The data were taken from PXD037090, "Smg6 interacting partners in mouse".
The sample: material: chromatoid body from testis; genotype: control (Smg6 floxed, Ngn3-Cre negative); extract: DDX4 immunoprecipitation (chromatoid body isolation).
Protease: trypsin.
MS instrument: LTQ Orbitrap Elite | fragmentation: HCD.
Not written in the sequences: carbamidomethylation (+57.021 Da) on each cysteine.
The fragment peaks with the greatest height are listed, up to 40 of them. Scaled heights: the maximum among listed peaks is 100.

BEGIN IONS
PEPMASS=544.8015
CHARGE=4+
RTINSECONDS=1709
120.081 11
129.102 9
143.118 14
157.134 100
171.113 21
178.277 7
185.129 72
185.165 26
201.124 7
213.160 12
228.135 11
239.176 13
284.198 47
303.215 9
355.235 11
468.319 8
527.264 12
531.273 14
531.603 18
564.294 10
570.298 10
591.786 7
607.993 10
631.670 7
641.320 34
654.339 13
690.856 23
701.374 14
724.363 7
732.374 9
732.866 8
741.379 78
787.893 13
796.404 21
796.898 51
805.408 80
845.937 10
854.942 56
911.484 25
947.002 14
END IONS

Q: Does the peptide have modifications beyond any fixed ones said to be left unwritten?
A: No modifications to list.

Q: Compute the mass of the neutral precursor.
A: First m/z − 1.00728, then × 4: 2175.177 Da.

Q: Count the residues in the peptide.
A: It contains 19 residues.

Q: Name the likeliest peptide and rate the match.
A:
* ALVALVQTVVEHTNPWDRK (prob. 99%)

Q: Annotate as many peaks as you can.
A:
y1-H2O: 129.102
internal VA-CO: 143.118
a2: 157.134
internal VA: 171.113
b2: 185.129
internal LV-CO: 185.165
internal TV: 201.124
internal LV: 213.160
internal VQ: 228.135
b3: 284.198
y2: 303.215
b4: 355.235
b5: 468.319
y8^2: 527.264
y14^3: 570.298
y9^2: 591.786
y15^3: 607.993
y16^3: 631.670
y10^2: 641.320
y11^2: 690.856
y5: 701.374
y12-H2O^2: 732.374
y12-NH3^2: 732.866
y12^2: 741.379
y13-H2O^2: 796.404
y13-NH3^2: 796.898
y13^2: 805.408
y14-H2O^2: 845.937
y14^2: 854.942
y15^2: 911.484
y16^2: 947.002